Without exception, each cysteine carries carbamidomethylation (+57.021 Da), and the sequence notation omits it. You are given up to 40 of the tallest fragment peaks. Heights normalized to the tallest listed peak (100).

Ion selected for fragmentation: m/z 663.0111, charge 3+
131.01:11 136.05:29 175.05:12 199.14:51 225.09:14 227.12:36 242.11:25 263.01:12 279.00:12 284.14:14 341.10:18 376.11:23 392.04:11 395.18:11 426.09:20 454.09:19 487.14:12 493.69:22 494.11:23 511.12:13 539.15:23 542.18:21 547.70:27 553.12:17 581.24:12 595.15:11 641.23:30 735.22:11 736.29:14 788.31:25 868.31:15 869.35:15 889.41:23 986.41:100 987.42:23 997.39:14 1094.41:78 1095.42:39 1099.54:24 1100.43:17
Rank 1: IQLFDYIPENIVEEHK, very likely
Modifications: none
Formula: C92H139N21O28
Precursor mass error: +0.8 ppm
Intensity explained: 38%
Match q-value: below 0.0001
Protein: NUDIX hydrolase (Tery_3735, Q10Y83)
Protein's organism: Trichodesmium erythraeum
Measured neutral mass: 1986.011 Da
Fragment assignments:
Imm-Y: 136.05
b2-NH3: 225.09
b2: 242.11
y2: 284.14
y3-H2O: 395.18
y4: 542.18
y9++: 547.70
y5: 641.23
y6-H2O: 736.29
b13++: 788.31
y7: 868.31
y8: 997.39
y9: 1094.41
y9 isotope: 1095.42

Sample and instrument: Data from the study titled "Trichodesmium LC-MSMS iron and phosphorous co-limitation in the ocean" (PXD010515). The biological material was derived from Trichodesmium erythraeum IMS101. Sample details: strain: IMS101. The protein sample was treated with trypsin for digestion. MS instrument: Orbitrap Fusion. The fragment scans are low resolution (about ±0.5 m/z).